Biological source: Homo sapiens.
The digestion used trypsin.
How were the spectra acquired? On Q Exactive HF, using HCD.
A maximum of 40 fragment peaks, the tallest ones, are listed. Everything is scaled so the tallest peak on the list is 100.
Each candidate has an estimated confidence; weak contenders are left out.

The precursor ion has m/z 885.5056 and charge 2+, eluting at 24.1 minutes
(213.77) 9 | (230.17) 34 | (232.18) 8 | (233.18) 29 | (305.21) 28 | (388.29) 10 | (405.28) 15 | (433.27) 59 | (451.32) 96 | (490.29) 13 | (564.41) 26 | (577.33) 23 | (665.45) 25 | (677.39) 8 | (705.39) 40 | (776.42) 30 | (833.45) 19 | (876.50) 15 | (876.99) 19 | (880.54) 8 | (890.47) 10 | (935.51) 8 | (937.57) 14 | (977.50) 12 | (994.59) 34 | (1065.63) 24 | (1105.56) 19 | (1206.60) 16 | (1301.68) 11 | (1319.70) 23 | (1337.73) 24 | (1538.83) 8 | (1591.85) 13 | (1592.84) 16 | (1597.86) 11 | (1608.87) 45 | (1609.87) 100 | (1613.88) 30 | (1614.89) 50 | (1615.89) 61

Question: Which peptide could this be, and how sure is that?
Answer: [TMTpro]-QGSQAGGSQTLK[TMTpro] 0.99

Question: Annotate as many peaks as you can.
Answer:
ion	m/z
y1 +K[TMTpro]	451.32
y2 +L	564.41
y3 +T	665.45
y5 +SQ	880.54
y6 +G	937.57
y7 +G	994.59
y8 +A	1065.63
y11 +GSQ	1337.73
b1 +[TMTpro]-Q	433.27
b2 +G	490.29
b3 +S	577.33
b4 +Q	705.39
b5 +A	776.42
b6 +G	833.45
b7 +G	890.47
b8 +S	977.50
b9 +Q	1105.56
b10 +T	1206.60
b11 +L	1319.70
b11-H2O	1301.68
a1	405.28
a4	677.39
p-H2O++	876.50
p-NH3++	876.99
cleaved tag	305.21

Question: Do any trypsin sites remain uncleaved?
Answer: It has none.

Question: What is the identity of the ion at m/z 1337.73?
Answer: The annotation at m/z 1337.73 is y11, which stands for the last 11 residues (GSQAGGSQTLK), charge 1+.

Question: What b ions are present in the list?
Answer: b1, b2, b3, b4, b5, b6, b7, b8, b9, b10 and b11.